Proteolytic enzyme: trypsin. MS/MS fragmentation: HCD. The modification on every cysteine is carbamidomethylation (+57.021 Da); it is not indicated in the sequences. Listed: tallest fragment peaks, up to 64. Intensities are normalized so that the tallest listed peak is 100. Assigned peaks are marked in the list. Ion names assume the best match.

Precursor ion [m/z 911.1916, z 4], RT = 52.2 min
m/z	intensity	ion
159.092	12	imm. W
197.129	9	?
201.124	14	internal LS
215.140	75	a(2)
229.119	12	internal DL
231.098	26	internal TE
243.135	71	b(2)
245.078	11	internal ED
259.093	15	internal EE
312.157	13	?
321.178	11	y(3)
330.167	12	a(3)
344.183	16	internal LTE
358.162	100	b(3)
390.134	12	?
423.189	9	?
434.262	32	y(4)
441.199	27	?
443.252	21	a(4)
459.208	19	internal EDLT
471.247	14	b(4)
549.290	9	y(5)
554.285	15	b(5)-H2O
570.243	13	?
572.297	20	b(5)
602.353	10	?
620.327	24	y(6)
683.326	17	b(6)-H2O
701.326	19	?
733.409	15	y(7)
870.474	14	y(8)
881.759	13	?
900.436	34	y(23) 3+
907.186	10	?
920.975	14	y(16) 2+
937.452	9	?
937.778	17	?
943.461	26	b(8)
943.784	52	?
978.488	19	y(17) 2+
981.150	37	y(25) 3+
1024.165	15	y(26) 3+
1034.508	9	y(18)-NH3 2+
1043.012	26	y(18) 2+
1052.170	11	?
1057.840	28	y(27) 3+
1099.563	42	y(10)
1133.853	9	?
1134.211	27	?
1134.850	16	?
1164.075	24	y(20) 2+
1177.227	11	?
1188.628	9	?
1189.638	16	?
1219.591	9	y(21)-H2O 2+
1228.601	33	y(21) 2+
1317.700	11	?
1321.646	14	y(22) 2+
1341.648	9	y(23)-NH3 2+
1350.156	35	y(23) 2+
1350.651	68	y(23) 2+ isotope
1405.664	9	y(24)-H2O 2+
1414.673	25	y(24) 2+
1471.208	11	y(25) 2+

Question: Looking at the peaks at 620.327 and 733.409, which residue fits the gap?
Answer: Here the gap is 113.082, a match for leucine or isoleucine (L/I) with its residue mass of 113.084.

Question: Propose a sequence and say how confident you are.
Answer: IEDLTELEGWEELEDNEKEQITQHIADLSSK - confident

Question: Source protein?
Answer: DNA ligase 3 (LIG3, P49916), residues 157 to 187.

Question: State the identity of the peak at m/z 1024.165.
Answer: m/z 1024.165 corresponds to y(26) 3+, i.e. the last 26 residues (ELEGWEELEDNEKEQITQHIADLSSK), charge 3+.

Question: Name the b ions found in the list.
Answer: b2, b3, b4, b5 and b8.